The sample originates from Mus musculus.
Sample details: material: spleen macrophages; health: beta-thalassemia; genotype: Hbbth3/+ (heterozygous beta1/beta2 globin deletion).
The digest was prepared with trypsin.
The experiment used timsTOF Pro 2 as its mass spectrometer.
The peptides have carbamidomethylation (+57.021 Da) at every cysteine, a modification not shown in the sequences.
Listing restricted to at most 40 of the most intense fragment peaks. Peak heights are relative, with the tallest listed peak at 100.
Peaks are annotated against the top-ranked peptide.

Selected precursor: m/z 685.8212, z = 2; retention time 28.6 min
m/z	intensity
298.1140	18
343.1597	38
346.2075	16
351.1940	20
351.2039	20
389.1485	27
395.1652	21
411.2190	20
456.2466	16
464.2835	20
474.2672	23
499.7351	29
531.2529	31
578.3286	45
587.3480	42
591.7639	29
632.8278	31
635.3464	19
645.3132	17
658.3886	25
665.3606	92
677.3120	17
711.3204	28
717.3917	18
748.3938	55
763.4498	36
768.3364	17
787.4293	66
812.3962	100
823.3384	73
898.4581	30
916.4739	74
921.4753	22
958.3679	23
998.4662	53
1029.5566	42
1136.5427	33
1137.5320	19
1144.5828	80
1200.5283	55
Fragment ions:
y3 351.2039
y4 464.2835
y5 578.3286
y6 665.3606
y7 812.3962
y8 998.4662
y8++ 499.7351
y10 1200.5283
y7-CH4SO 748.3938
y10-H2O++ 591.7639
parent-NH3++ 677.3120
Best match: VASDWM(ox)SNLGFK - 0.99
PTMs: oxidation on M6; Monoisotopic mass: 1369.6336 Da; Explained intensity: 36%; Protein: Formin-like protein 1 (Fmnl1, Q9JL26); Protein positions: 100-111; Taxon: Mus musculus; Order taken from the database: V1-A2, S3-D4, G10-K12
Likely also present: LNDLEEALQQAK, 2+, precursor 686.36. Ions: b3 343.1597, y3 346.2075, b4 456.2466, y4 474.2672, y5 587.3480, y6 658.3886, y7 787.4293, y8 916.4739, y9 1029.5566, y10 1144.5828